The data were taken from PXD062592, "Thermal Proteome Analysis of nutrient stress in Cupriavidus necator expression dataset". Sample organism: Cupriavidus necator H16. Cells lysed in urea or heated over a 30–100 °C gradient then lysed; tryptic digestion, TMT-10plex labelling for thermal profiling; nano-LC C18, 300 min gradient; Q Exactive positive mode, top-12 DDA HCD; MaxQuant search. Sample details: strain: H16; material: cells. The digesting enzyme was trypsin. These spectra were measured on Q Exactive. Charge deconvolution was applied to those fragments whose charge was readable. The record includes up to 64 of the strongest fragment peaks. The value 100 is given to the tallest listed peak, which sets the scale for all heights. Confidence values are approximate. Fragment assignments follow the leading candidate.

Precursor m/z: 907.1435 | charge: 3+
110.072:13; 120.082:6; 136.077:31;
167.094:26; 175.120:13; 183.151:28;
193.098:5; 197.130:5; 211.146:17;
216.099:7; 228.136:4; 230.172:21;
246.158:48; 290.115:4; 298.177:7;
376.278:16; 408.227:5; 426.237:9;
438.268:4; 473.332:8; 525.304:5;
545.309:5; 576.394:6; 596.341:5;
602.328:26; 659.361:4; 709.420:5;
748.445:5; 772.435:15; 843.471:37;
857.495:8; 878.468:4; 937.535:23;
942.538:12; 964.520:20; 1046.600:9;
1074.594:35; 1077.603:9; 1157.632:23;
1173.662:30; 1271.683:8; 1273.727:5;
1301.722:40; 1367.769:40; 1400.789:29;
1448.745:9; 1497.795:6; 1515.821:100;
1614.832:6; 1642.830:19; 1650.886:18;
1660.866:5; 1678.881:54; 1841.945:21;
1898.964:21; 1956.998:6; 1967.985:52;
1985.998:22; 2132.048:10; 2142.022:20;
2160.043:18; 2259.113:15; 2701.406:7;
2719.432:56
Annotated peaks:
110.07 imm. H
136.08 imm. Y
230.17 cleaved tag
376.28 y1+
576.39 y3+
659.36 b5+
748.45 y5+
857.50 b7+
878.47 b14++
964.52 y7+
1077.60 y8+
1271.68 y9+
1448.75 b12+
1614.83 a13+
1642.83 b13+
2719.43 precursor+
Call: [+229.1629]-DSVGAVVLGEYEH[+57.0215]ISEGDTVK[+229.1629], low, 40%